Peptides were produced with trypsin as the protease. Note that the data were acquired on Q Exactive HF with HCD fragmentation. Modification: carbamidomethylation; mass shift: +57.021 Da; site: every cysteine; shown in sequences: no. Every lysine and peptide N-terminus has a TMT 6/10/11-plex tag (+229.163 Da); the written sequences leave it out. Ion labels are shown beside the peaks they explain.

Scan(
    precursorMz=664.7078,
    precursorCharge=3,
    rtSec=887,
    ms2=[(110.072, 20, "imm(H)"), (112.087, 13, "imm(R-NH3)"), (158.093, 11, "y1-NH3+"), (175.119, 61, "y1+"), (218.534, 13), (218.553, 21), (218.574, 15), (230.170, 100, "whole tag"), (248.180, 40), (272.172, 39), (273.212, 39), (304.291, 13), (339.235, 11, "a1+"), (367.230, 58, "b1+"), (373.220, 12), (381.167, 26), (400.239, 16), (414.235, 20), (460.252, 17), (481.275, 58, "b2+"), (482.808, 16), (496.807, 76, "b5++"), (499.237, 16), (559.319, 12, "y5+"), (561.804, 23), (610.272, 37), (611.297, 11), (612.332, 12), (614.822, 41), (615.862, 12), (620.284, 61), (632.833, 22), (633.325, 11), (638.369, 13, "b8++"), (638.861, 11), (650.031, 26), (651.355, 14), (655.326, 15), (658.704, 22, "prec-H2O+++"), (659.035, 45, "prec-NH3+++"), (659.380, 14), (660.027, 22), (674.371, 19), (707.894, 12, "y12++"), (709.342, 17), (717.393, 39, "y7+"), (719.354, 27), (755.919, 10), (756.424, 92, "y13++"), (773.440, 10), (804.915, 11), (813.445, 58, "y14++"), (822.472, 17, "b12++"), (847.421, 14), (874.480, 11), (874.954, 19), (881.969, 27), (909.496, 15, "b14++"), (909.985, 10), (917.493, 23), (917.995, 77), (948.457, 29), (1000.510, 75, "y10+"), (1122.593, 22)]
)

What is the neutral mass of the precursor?
Result 1991.102 Da; calc: (m/z − 1.00728) × 3.

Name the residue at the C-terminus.
It is arginine (R).

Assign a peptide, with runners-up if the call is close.
HNPGKPGEGTPISSR (confident, 99%)

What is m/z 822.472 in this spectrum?
m/z 822.472 is due to b12++, that is, the first 12 residues (HNPGKPGEGTPI), charge 2+.

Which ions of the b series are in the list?
b1, b2, b5, b8, b12 and b14.

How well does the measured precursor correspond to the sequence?
Calculated m/z: 664.7057; error: +3.1 ppm.

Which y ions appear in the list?
y1, y5, y7, y10, y12, y13 and y14.